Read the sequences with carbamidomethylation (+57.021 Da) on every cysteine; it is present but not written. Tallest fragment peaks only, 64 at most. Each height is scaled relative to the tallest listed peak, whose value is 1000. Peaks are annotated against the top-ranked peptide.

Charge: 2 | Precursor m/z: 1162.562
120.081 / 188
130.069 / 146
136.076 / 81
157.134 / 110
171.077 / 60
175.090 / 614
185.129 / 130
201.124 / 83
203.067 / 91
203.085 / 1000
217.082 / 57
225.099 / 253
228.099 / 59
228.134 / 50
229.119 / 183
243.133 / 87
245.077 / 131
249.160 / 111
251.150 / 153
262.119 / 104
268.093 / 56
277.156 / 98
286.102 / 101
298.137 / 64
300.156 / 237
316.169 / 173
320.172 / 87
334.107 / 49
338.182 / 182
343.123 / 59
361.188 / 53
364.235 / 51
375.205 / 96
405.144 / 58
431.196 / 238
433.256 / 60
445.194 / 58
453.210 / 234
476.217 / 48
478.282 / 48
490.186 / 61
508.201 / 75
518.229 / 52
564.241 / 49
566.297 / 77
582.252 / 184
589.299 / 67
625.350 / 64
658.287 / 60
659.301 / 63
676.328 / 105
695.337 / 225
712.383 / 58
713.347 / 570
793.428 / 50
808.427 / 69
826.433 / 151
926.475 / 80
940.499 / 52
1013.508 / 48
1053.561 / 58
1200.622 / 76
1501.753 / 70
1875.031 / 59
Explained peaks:
ion	m/z
y(6)	713.347
y(7) +I	826.433
y(9) +NI	1053.561
y(10) +F	1200.622
y(13) +SDV	1501.753
b(2) +MA	203.085
b(3) +L	316.169
b(4) +D	431.196
b(5) +S	518.229
y(2)-18	243.133
y(6)-18	695.337
y(7)-18	808.427
b(7)-18	658.287
a(2)	175.090
int. AL-28	157.134
int. AL	185.129
int. SI	201.124
int. DS	203.067
int. DE-28	217.082
int. HS	225.099
int. NI	228.134
int. LD	229.119
int. DE	245.077
int. IH	251.150
int. FN	262.119
int. ALD	300.156
int. IHS-18	320.172
int. IHS	338.182
int. VFN	361.188
int. IIH	364.235
int. FNI	375.205
int. SIDE	445.194
int. HSID	453.210
int. DVFN	476.217
imm. F	120.081
Call: MALDSTGFSDVFNIIHSIDEI
Conf.: 0.90
Other candidates: n/a
Modifications: none
Theoretical neutral mass: 2323.1042 Da
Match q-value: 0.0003
Taxon: Treponema denticola
Residues whose order the peaks leave open: M1-A2, T6-F8, S9-V11, N13-I14, H16-I21

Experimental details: organism=Treponema denticola ATCC 35405. Digestion: trypsin. The peptide ions were fragmented by HCD; the mass spectrometer was Q Exactive.